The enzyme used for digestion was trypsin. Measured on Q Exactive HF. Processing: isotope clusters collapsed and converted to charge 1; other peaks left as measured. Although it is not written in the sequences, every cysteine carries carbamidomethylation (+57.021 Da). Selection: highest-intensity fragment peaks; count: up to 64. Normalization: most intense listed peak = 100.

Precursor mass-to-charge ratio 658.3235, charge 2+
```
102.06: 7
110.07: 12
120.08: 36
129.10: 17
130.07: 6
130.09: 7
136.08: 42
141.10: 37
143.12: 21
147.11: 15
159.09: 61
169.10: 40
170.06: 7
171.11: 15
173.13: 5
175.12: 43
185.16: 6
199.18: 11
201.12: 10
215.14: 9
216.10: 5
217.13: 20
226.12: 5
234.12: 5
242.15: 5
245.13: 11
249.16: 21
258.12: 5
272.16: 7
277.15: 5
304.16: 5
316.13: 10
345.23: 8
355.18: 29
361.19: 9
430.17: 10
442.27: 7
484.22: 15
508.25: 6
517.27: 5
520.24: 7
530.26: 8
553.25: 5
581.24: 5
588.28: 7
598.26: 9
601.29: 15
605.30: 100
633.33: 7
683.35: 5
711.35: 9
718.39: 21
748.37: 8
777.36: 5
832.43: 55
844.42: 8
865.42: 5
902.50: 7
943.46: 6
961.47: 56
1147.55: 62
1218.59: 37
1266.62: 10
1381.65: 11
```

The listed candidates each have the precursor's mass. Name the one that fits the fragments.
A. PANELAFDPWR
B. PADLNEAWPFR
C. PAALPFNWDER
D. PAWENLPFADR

Candidate D, PAWENLPFADR.

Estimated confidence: 99%
Fragment matches: 605.30 y5; 1147.55 y9; 159.09 W immonium; 961.47 y8; 832.43 y7; 175.12 y1; 169.10 b2; 141.10 a2; 1218.59 y10; 120.08 F immonium; 355.18 b3; 718.39 y6; 217.13 internal PF-CO; 484.22 b4; 245.13 internal PF; 430.17 internal WEN; 316.13 internal WE; 598.26 b5; 711.35 b6; 588.28 y5-NH3; 102.06 E immonium; 943.46 y8-H2O; 508.25 y4; 581.24 b5-NH3; 683.35 a6; 258.12 internal AW